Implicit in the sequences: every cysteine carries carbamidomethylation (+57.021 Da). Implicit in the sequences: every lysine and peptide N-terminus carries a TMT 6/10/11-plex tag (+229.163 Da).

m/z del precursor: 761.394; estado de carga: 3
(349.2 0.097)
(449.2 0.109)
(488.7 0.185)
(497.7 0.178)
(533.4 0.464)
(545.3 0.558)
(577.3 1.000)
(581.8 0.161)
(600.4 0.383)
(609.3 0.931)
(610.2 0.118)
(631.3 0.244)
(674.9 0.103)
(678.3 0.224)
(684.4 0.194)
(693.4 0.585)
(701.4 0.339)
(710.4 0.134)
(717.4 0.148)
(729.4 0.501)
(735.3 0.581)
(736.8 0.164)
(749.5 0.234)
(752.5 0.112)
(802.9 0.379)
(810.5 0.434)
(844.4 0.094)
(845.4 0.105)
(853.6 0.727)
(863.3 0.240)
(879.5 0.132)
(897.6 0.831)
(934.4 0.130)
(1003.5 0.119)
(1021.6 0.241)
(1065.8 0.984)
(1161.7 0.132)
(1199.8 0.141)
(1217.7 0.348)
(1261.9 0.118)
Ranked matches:
- DVTPPASPAPVSAQGTPMSSR	very strong
Modified residues: only the fixed ones
Monoisotopic mass: 2281.1575 Da
Bonds covered: 12 of 20
From protein: PH domain-containing protein (PAPYR_4931, A0ABQ8UIS6)
Protein's organism: Paratrimastix pyriformis
Neutral mass: 2281.160 Da
Annotation:
| m/z | ion |
|---|---|
| 349.2 | y3 |
| 577.3 | y5 |
| 678.3 | y6 |
| 735.3 | y7 |
| 863.3 | y8 |
| 934.4 | y9 |
| 1021.6 | y10 |
| 1217.7 | y12 |
| 609.3 | y12(2+) |
| 693.4 | y14(2+) |
| 736.8 | y15(2+) |
| 545.3 | b3 |
| 810.5 | b6 |
| 897.6 | b7 |
| 1065.8 | b9 |
| 581.8 | b10(2+) |
| 1261.9 | b11 |
| 631.3 | b11(2+) |
| 674.9 | b12(2+) |
| 710.4 | b13(2+) |
| 802.9 | b15(2+) |
| 853.6 | b16(2+) |
| 717.4 | y7-18 |
| 845.4 | y8-18 |
| 1003.5 | y10-18 |
| 684.4 | y14-18(2+) |
| 879.5 | b7-18 |
| 701.4 | b13-18(2+) |

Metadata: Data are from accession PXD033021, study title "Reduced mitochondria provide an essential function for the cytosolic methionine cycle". Sample: Paratrimastix pyriformis. Proteins were cut into peptides with trypsin. Fragmentation by CID; spectra measured on Orbitrap Fusion. MS2 resolution: low (0.5 m/z tolerance).